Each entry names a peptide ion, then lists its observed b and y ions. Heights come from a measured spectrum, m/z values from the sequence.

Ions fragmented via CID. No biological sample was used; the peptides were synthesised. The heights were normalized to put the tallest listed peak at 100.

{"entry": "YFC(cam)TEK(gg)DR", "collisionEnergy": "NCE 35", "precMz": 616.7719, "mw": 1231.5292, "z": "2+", "msms": {"175.119": [2, "y1"],"290.146": [8, "y2"],"311.139": [27, "b2"],"461.706": [80, "y6++"],"471.170": [34, "b3"],"472.203": [7, "b6++"],"529.716": [3, "b7++"],"532.284": [30, "y3"],"535.240": [37, "y7++"],"572.217": [13, "b4"],"661.326": [27, "y4"],"701.260": [6, "b5"],"762.374": [66, "y5"],"922.405": [100, "y6"],"943.398": [6, "b6"],"1058.425": [8, "b7"],"1069.473": [2, "y7"]}}

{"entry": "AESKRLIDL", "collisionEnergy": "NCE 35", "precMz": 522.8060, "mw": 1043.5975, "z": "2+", "msms": {"201.087": [13, "b2"],"247.129": [9, "y2"],"288.119": [1, "b3"],"343.203": [4, "b6++"],"360.213": [1, "y3"],"379.250": [1, "y6++"],"399.745": [17, "b7++"],"422.766": [98, "y7++"],"457.259": [100, "b8++"],"473.297": [4, "y4"],"487.287": [11, "y8++"],"572.315": [5, "b5"],"629.398": [11, "y5"],"685.399": [7, "b6"],"757.493": [5, "y6"],"798.483": [20, "b7"],"844.525": [24, "y7"],"913.510": [3, "b8"]}}

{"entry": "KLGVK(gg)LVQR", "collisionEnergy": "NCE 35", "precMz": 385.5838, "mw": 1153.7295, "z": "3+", "msms": {"175.119": [11, "y1"],"201.627": [7, "y3++"],"242.186": [11, "b2"],"258.169": [8, "y4++"],"299.208": [2, "b3"],"303.178": [80, "y2"],"320.711": [47, "b5++"],"377.253": [33, "b6++"],"379.238": [29, "y5++"],"398.276": [50, "b4"],"402.246": [100, "y3"],"426.787": [44, "b7++"],"428.772": [4, "y6++"],"457.283": [24, "y7++"],"490.816": [8, "b8++"],"513.825": [25, "y8++"],"515.330": [79, "y4"],"640.414": [10, "b5"],"753.498": [6, "b6"]}}

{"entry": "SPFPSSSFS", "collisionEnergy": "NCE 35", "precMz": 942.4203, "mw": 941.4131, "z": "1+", "msms": {"332.160": [2, "b3"],"429.213": [2, "b4"],"514.214": [2, "y5"],"516.245": [4, "b5"],"603.277": [6, "b6"],"611.267": [100, "y6"],"690.309": [6, "b7"],"758.336": [46, "y7"],"837.378": [25, "b8"],"855.388": [7, "y8"]}}

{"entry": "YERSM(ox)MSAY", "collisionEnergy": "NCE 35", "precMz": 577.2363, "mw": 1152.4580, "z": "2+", "msms": {"182.081": [15, "y1"],"253.118": [12, "y2"],"293.113": [8, "b2"],"340.150": [4, "y3"],"449.214": [12, "b3"],"451.181": [6, "b7++"],"471.191": [4, "y4"],"486.699": [100, "b8++"],"495.705": [48, "y8++"],"536.246": [8, "b4"],"683.282": [6, "b5"],"814.322": [17, "b6"],"861.359": [10, "y7"],"901.354": [17, "b7"],"972.391": [42, "b8"]}}

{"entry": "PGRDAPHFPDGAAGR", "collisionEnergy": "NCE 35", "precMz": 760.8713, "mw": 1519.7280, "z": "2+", "msms": {"303.178": [1, "y3"],"311.183": [5, "b3"],"366.183": [2, "b7++"],"374.215": [1, "y4"],"395.696": [2, "y8++"],"426.210": [26, "b4"],"431.236": [92, "y5"],"439.717": [1, "b8++"],"488.243": [2, "b9++"],"497.247": [7, "b5"],"512.752": [2, "y10++"],"545.757": [1, "b10++"],"546.263": [6, "y6"],"548.270": [2, "y11++"],"574.268": [2, "b11++"],"594.299": [2, "b6"],"609.786": [4, "b12++"],"643.316": [17, "y7"],"645.305": [7, "b13++"],"673.815": [3, "b14++"],"683.834": [7, "y13++"],"712.345": [4, "y14++"],"731.358": [15, "b7"],"790.384": [6, "y8"],"878.427": [16, "b8"],"927.443": [3, "y9"],"975.480": [2, "b9"],"1024.496": [16, "y10"],"1090.506": [100, "b10"],"1095.533": [32, "y11"],"1147.528": [2, "b11"],"1210.560": [8, "y12"],"1346.624": [4, "b14"]}}

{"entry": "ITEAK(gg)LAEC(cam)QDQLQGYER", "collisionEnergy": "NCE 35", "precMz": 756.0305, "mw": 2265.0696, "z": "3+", "msms": {"215.139": [2, "b2"],"304.162": [15, "y2"],"326.656": [3, "y5++"],"344.182": [2, "b3"],"383.198": [2, "y6++"],"415.219": [6, "b4"],"421.243": [2, "b7++"],"447.227": [4, "y7++"],"467.225": [12, "y3"],"485.764": [3, "b8++"],"504.741": [6, "y8++"],"524.246": [100, "y4"],"565.779": [2, "b9++"],"568.770": [11, "y9++"],"629.808": [11, "b10++"],"648.786": [49, "y10++"],"652.305": [78, "y5"],"657.357": [33, "b5"],"687.322": [14, "b11++"],"713.307": [42, "y11++"],"748.825": [3, "y12++"],"765.389": [35, "y6"],"770.441": [32, "b6"],"805.367": [31, "y13++"],"807.893": [19, "b13++"],"841.478": [55, "b7"],"871.923": [38, "b14++"],"893.448": [19, "y7"],"900.433": [11, "b15++"],"926.436": [42, "y14++"],"961.955": [21, "y15++"],"970.520": [32, "b8"],"981.965": [10, "b16++"],"1008.474": [23, "y8"],"1026.476": [53, "y16++"],"1046.486": [4, "b17++"],"1077.000": [14, "y17++"],"1130.551": [9, "b9"],"1136.533": [6, "y9"],"1258.610": [4, "b10"],"1296.564": [3, "y10"],"1373.637": [4, "b11"],"1501.695": [2, "b12"],"1614.779": [1, "b13"]}}

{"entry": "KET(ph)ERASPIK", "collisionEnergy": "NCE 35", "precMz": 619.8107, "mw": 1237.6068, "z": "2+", "msms": {"258.145": [13, "b2"],"260.197": [5, "y2"],"336.214": [1, "y6++"],"357.250": [30, "y3"],"362.655": [5, "b5++"],"398.173": [3, "b6++"],"400.735": [6, "y7++"],"439.159": [16, "b3"],"441.689": [13, "b7++"],"444.282": [17, "y4"],"490.216": [9, "b8++"],"491.242": [21, "y8++"],"515.319": [18, "y5"],"546.758": [79, "b9++"],"555.763": [100, "y9++"],"568.201": [19, "b4"],"671.420": [21, "y6"],"724.303": [6, "b5"],"795.340": [11, "b6"],"800.462": [29, "y7"],"882.372": [20, "b7"],"979.424": [6, "b8"],"981.477": [10, "y8"],"1092.509": [21, "b9"],"1110.519": [10, "y9"]}}

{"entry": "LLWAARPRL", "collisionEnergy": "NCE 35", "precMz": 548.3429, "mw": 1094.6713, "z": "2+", "msms": {"227.175": [2, "b2"],"385.256": [3, "y3"],"404.745": [1, "b7++"],"413.255": [2, "b3"],"435.259": [7, "y7++"],"482.796": [17, "b8++"],"484.292": [7, "b4"],"491.801": [100, "y8++"],"612.394": [2, "y5"],"711.430": [2, "b6"],"869.510": [1, "y7"],"964.584": [1, "b8"]}}

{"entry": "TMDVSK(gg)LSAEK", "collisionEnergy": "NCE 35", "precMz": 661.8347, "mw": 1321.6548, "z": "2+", "msms": {"233.095": [12, "b2"],"276.155": [7, "y2"],"347.193": [16, "y3"],"348.122": [41, "b3"],"434.225": [44, "y4"],"438.743": [9, "y7++"],"447.191": [10, "b4"],"488.277": [9, "y8++"],"524.261": [2, "b9++"],"534.223": [5, "b5"],"545.791": [69, "y9++"],"547.309": [79, "y5"],"588.782": [1, "b10++"],"611.311": [13, "y10++"],"776.361": [13, "b6"],"789.446": [22, "y6"],"876.479": [100, "y7"],"889.445": [32, "b7"],"975.547": [28, "y8"],"976.477": [21, "b8"],"1047.514": [7, "b9"],"1090.574": [61, "y9"],"1176.557": [13, "b10"]}}

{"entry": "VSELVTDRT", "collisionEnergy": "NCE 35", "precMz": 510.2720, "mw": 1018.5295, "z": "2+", "msms": {"187.108": [4, "b2"],"276.167": [3, "y2"],"296.158": [3, "y5++"],"316.150": [7, "b3"],"391.194": [13, "y3"],"417.222": [3, "y7++"],"429.234": [26, "b4"],"450.743": [24, "b8++"],"460.738": [5, "y8++"],"492.241": [100, "y4"],"528.303": [26, "b5"],"591.310": [36, "y5"],"629.350": [4, "b6"],"704.394": [16, "y6"],"744.377": [2, "b7"],"833.436": [13, "y7"],"900.479": [10, "b8"],"920.468": [3, "y8"]}}

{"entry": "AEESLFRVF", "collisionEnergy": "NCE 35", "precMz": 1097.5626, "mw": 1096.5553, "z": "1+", "msms": {"330.130": [1, "b3"],"417.162": [2, "b4"],"421.256": [2, "y3"],"530.246": [4, "b5"],"568.324": [5, "y4"],"677.314": [2, "b6"],"681.408": [4, "y5"],"768.440": [84, "y6"],"833.415": [59, "b7"],"897.483": [100, "y7"],"932.484": [35, "b8"]}}